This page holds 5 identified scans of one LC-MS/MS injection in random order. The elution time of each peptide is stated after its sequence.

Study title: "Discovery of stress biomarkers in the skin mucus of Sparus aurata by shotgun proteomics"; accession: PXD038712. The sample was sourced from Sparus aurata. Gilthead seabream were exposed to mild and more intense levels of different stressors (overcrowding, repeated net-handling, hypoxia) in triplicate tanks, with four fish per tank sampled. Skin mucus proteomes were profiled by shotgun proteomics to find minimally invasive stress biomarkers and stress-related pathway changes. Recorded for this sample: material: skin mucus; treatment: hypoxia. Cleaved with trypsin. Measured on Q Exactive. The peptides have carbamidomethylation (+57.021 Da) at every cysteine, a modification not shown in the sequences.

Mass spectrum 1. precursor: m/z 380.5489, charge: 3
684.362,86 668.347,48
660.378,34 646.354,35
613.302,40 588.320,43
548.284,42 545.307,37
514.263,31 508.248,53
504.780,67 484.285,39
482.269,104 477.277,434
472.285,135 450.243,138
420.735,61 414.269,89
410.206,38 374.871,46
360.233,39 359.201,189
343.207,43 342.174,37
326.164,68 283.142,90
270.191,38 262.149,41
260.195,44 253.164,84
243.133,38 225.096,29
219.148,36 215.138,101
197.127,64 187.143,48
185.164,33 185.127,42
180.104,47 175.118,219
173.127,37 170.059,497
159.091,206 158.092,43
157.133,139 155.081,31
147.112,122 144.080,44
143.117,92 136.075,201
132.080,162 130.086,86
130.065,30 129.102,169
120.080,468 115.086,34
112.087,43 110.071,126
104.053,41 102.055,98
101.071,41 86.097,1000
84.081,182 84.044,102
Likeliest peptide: WIRPDLPSR (prob. 99%)
Explained peaks:
175.118: y1
262.149: y2
359.201: y3
180.104: y3++
472.285: y4
684.362: y6
420.735: y7++
477.277: y8++
668.347: b5
158.092: y1-NH3
342.174: y3-NH3
326.164: b5-NH3++
374.871: parent-NH3+++
482.269: internal-IRPD
86.097: immonium L/I
112.087: immonium R-NH3
159.091: immonium W
RT (min): 60.1

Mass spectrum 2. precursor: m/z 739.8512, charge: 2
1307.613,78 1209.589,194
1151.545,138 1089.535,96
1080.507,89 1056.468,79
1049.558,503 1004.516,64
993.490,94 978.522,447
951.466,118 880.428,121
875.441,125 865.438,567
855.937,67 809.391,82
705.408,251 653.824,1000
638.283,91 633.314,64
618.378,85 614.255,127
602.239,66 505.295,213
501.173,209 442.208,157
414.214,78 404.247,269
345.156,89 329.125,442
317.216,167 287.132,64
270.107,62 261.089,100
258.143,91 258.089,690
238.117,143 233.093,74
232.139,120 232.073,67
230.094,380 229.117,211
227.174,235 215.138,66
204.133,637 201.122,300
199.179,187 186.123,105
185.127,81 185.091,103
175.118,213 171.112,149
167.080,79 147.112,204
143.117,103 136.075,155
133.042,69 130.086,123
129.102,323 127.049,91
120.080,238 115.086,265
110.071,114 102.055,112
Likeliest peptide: GDPCALCSLTSIGK (prob. 99%)
Explained peaks:
147.112: y1
204.133: y2
317.216: y3
404.247: y4
505.295: y5
618.378: y6
705.408: y7
865.438: y8
978.522: y9
1049.558: y10
1209.589: y11
653.824: y12++
270.107: b3
501.173: b5
614.255: b6
129.102: y1-H2O
130.086: y1-NH3
186.123: y2-H2O
143.117: internal-IG-CO
171.112: internal-IG
185.127: internal-AL
201.122: internal-SL
215.138: internal-LT
230.094: internal-PC-CO
232.073: internal-CA
258.089: internal-PC
258.143: internal-SIG
329.125: internal-PCA
345.156: internal-CAL
442.208: internal-PCAL
602.239: internal-PCALC
133.042: immonium C(cam)
RT (min): 90.8

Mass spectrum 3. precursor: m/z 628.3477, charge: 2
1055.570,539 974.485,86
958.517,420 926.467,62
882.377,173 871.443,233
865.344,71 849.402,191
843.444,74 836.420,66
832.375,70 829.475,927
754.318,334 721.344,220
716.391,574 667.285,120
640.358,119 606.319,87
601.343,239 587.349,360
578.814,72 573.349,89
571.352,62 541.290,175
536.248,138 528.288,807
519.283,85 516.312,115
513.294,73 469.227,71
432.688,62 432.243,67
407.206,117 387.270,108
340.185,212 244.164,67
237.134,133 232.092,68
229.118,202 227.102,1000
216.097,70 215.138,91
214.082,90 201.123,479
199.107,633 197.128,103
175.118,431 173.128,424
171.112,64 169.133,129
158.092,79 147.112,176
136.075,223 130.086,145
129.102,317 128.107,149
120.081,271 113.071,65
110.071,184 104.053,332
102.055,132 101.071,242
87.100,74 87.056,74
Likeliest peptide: VTPEIEAELVR (prob. 99%)
Explained peaks:
175.118: y1
387.270: y3
516.312: y4
587.349: y5
716.391: y6
829.475: y7
958.517: y8
1055.570: y9
528.288: y9++
578.814: y10++
201.123: b2
158.092: y1-NH3
519.283: y9-H2O++
173.128: a2
340.185: internal-PEI
469.227: internal-PEIE
102.055: immonium E
RT (min): 81.5

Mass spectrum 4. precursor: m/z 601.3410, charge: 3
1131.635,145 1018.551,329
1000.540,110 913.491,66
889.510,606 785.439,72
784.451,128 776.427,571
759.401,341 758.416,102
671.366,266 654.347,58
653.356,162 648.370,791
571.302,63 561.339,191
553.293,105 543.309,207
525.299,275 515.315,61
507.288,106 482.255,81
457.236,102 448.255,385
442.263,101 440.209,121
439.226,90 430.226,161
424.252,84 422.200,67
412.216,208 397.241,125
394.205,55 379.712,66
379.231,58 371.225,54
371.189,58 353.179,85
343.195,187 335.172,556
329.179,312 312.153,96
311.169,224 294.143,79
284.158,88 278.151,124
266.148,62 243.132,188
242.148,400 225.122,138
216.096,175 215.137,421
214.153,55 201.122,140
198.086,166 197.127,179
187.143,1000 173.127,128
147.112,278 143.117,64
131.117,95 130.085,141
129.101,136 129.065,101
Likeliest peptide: TLQSLQIELQSLLGMK (prob. 99%)
Explained peaks:
147.112: y1
278.151: y2
335.172: y3
448.255: y4
561.339: y5
648.370: y6
776.427: y7
889.510: y8
1018.551: y9
1131.635: y10
215.137: b2
343.195: b3
430.226: b4
543.309: b5
671.366: b6
784.451: b7
913.491: b8
129.101: y1-H2O
130.085: y1-NH3
758.416: y7-H2O
759.401: y7-NH3
379.712: y7-H2O++
1000.540: y9-H2O
197.127: b2-H2O
412.216: b4-H2O
525.299: b5-H2O
653.356: b6-H2O
187.143: a2
515.315: a5
173.127: internal-SL-CO
198.086: internal-QS-H2O
201.122: internal-SL
214.153: internal-LQ-CO
216.096: internal-QS
225.122: internal-IE-H2O
242.148: internal-LQ
243.132: internal-IE
311.169: internal-LQS-H2O
329.179: internal-LQS
353.179: internal-QIE-H2O
371.189: internal-QIE
371.225: internal-SLLG
442.263: internal-LQSL
457.236: internal-QSLQ
RT (min): 149.3

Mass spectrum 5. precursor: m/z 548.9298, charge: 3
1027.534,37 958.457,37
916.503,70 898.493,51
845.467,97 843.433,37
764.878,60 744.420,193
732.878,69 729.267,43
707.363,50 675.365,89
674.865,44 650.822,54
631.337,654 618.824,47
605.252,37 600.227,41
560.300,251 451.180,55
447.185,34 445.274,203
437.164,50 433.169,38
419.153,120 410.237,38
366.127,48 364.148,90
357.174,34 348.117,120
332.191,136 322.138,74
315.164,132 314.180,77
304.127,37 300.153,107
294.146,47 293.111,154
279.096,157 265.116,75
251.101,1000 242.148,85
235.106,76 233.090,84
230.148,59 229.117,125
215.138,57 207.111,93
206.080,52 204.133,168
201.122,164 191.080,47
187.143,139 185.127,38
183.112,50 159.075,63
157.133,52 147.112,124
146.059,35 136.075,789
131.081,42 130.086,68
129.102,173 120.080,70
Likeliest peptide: DYSAYEATIADLQGK (prob. 99%)
Explained peaks:
147.112: y1
204.133: y2
332.191: y3
445.274: y4
560.300: y5
631.337: y6
744.420: y7
845.467: y8
916.503: y9
279.096: b2
366.127: b3
437.164: b4
600.227: b5
729.267: b6
129.102: y1-H2O
130.086: y1-NH3
314.180: y3-H2O
315.164: y3-NH3
898.493: y9-H2O
1027.534: y10-H2O
348.117: b3-H2O
419.153: b4-H2O
251.101: a2
131.081: internal-SA-CO
157.133: internal-IA-CO
159.075: internal-SA
185.127: internal-IA
187.143: internal-TI-CO
201.122: internal-DL-CO
207.111: internal-AY-CO
215.138: internal-TI
229.117: internal-DL
235.106: internal-AY
242.148: internal-LQ
265.116: internal-YE-CO
293.111: internal-YE
300.153: internal-IAD
304.127: internal-YSA-H2O
322.138: internal-YSA
357.174: internal-DLQ
364.148: internal-AYE
451.180: internal-SAYE
136.075: immonium Y
RT (min): 119.7